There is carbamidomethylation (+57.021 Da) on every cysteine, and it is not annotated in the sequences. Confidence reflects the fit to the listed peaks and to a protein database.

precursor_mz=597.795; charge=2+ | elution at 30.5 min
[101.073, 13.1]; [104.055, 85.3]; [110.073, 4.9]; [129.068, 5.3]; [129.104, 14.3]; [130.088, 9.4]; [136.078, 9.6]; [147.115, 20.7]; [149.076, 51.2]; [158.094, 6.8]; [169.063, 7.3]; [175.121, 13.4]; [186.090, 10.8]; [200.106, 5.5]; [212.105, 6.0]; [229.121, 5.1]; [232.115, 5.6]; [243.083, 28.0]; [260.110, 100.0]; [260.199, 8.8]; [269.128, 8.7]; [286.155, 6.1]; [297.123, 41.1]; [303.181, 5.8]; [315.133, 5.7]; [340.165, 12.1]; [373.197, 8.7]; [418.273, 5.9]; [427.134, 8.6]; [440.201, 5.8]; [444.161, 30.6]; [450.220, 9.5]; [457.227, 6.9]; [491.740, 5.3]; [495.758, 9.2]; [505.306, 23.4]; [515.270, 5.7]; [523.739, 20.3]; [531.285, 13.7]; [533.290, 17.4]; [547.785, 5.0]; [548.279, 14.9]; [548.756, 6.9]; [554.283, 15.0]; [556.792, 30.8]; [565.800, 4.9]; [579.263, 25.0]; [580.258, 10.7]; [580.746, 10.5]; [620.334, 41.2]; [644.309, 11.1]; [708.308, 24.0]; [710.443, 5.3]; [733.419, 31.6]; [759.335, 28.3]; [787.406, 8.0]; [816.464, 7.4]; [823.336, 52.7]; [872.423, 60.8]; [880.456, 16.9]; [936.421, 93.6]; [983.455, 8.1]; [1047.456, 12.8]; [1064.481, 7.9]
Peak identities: y1 at 147.115, y2 at 260.199, y4 at 418.273, y5 at 505.306, y6 at 620.334, y7 at 733.419, y8 at 880.456, b3 at 315.133, y1-H2O at 129.104, y1-NH3 at 130.088, y9-H2O^2+ at 495.758, b2-H2O at 169.063, b3-H2O at 297.123, b4-H2O at 444.161, precursor-CH4SO^2+ at 565.800, imm(Q) at 101.073, imm(M) at 104.055
Ranked matches:
* EGQM[Oxidation]LDSGTIK (near certain)
Molecular formula: C48H83N13O20S | Theoretical neutral mass: 1193.5598 Da | Intensity explained: 31% | Backbone bonds with an ion: 7 of 10 | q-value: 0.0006 | Stretches of unproven order: E1-Q3, G8-T9
Another precursor seems to contribute: MQLDEEM[Oxidation]QR/2 at m/z 598.27, with y1 at 175.121, b2 at 260.110, y2 at 303.181, b3 at 373.197, y3 at 450.220, y4 at 579.263, y5 at 708.308, y6 at 823.336, y7 at 936.421, y8 at 1064.481

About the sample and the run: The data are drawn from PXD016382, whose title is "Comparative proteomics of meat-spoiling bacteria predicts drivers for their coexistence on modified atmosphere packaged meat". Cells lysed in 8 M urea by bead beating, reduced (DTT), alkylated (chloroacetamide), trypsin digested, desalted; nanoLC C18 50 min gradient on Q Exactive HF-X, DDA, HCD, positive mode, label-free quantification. Sample details: material: bacterial cells; medium: meat simulation medium; time: exponential growth phase. Peptides were produced with trypsin as the protease. The spectra come from Q Exactive HF-X, and fragmentation was by HCD.